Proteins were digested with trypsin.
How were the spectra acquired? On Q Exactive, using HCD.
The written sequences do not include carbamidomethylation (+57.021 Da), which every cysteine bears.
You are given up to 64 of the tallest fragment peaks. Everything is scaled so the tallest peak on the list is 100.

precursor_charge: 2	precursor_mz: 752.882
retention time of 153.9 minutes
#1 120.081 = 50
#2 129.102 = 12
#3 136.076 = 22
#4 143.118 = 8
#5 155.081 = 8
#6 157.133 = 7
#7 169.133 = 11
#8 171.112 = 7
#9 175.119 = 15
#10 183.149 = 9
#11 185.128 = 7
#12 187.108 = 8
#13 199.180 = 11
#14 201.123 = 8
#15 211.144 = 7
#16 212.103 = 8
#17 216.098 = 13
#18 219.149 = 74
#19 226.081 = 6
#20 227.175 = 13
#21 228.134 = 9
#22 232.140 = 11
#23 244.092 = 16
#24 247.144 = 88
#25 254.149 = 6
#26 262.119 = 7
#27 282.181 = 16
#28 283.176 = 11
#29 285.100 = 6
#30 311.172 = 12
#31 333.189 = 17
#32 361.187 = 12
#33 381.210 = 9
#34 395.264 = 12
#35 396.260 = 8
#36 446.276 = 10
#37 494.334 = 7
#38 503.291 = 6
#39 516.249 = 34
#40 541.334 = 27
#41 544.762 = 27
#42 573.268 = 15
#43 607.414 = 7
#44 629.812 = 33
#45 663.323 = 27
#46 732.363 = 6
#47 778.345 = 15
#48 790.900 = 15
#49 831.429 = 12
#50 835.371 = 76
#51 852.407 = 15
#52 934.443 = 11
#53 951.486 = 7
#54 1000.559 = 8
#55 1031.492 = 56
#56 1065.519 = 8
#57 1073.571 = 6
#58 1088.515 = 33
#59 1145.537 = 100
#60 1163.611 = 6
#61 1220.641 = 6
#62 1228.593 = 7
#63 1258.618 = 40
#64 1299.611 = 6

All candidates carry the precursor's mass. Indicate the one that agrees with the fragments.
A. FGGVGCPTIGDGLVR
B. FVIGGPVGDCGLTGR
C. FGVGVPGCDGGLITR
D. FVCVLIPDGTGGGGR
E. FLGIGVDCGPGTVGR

(B)

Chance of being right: 99%
Peaks accounted for:
175.119: y1
232.140: y2
333.189: y3
446.276: y4
503.291: y5
663.323: y6
778.345: y7
835.371: y8
934.443: y9
1031.492: y10
516.249: y10^2
1088.515: y11
544.762: y11^2
1145.537: y12
573.268: y12^2
1258.618: y13
629.812: y13^2
247.144: b2
219.149: a2
143.118: IG-CO internal
155.081: GP internal
171.112: IG internal
212.103: GGP internal
228.134: IGG internal
254.149: GPV internal
311.172: GGPV internal
120.081: immonium F